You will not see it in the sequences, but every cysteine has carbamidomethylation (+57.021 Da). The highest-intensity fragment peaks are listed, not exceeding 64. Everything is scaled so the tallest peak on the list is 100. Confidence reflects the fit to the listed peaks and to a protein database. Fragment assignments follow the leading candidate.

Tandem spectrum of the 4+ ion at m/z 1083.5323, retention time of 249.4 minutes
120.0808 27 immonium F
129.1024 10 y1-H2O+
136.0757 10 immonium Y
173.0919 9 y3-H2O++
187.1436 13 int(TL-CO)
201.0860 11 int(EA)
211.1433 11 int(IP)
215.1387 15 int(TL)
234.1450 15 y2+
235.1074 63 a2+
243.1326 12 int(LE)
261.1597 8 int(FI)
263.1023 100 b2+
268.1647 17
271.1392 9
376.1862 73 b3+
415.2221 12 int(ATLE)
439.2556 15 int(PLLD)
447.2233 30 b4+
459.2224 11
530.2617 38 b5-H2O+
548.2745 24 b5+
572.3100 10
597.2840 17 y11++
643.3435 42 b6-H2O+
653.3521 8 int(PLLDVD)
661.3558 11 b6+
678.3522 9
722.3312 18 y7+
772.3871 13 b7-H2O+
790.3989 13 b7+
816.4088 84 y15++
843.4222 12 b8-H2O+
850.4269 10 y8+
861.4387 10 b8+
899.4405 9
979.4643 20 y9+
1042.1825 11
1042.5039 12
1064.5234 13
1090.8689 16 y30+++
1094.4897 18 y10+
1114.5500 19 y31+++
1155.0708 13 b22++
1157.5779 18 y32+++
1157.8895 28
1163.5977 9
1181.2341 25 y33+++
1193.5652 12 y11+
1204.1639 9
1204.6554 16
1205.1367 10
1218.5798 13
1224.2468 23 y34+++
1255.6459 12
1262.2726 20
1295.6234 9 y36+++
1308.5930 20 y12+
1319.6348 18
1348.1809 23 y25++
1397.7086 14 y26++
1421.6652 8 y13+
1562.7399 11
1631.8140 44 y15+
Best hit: DFIATLEAEAFDDVVGETVGKTDYIPLLDVDEKTGNSESK (0.99)
Modified residues: none
Theoretical neutral mass: 4330.0904 Da
Precursor error: +2.2 ppm
Matched intensity: 80%
Bonds covered: 21 of 39
Species: Homo sapiens
Stretches of unproven order: D1-F2, F11-V14, G16-T22, D23-I25, P26-L27, T34-E38, S39-K40

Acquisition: The biological material was derived from Homo sapiens. Proteolysis was carried out with trypsin. Method used for fragmentation: HCD.